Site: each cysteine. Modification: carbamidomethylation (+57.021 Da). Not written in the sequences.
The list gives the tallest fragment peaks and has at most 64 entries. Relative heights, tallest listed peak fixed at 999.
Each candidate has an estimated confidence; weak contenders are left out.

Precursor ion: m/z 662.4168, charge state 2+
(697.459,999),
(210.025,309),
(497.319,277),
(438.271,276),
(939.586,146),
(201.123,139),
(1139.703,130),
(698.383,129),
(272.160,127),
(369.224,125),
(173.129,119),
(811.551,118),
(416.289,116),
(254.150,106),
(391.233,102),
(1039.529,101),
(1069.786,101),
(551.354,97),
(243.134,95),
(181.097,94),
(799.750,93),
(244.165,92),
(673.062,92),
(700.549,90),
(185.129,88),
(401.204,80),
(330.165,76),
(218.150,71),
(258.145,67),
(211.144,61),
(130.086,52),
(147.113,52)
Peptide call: IASLEIPLAK[+27.9949]LK
Posterior probability: 90%
Modifications: formylation on K10
Bond coverage: 6 of 11
Source protein: Titin (Ttn, A2ASS6)
Protein positions: 4586-4597
Species: Mus musculus
Stretches of unproven order: I1-A2, E5-I6, P7-A9, K10-L11
Annotated peaks:
ion	m/z
y1	147.11
y3	416.29
y6	697.46
y8	939.59
y10	1139.70
b2	185.13
b3	272.16
y1-NH3	130.09
b3-H2O	254.15
a3	244.17
SL-CO internal	173.13
SL internal	201.12
IP internal	211.14
LE internal	243.13
SLE internal	330.17
ASLE internal	401.20
PLAK[+27.9949] internal	438.27
PLAK[+27.9949]L internal	551.35

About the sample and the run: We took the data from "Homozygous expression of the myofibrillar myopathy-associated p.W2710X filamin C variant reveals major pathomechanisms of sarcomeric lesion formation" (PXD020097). Sample origin: Mus musculus. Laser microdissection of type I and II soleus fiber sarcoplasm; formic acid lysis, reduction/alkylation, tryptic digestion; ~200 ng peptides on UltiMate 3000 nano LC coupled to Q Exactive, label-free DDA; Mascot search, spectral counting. Experimental condition: material: soleus muscle fiber sarcoplasm, laser-microdissected; extract: tryptic digest. For digestion, trypsin was used. Note that the instrument was Q Exactive.